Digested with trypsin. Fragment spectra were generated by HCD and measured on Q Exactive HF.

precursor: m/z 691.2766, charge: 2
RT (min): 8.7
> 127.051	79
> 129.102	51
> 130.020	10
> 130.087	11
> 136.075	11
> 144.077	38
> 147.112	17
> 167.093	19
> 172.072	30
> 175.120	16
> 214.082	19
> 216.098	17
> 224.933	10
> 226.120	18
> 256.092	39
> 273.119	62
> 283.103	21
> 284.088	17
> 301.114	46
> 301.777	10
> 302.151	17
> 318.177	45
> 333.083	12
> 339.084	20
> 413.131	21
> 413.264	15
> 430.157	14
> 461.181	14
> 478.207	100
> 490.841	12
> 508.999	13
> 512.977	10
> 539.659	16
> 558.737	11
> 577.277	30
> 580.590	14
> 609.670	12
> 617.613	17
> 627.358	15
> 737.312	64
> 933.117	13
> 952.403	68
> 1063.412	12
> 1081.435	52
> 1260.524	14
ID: NE[+57.0215]ESQC[+57.0215]VC[+57.0215]GNK
Est. probability: 0.45
Next best: [+57.0215]-NEESQC[+57.0215]VC[+57.0215]GNK (0.35); none of these (0.20)
The fragments leave the site open.
Identified fragments (first sequence): 129.10 -> y1-18, 130.09 -> y1-17, 144.08 -> internal-GN-28, 147.11 -> y1, 172.07 -> internal-GN, 216.10 -> internal-SQ, 273.12 -> a2, 283.10 -> b2-18, 284.09 -> b2-17, 301.11 -> b2, 318.18 -> y3, 413.13 -> b3-17, 430.16 -> b3, 461.18 -> y4-17, 478.21 -> y4, 577.28 -> y5, 737.31 -> y6, 952.40 -> y8, 1081.44 -> y9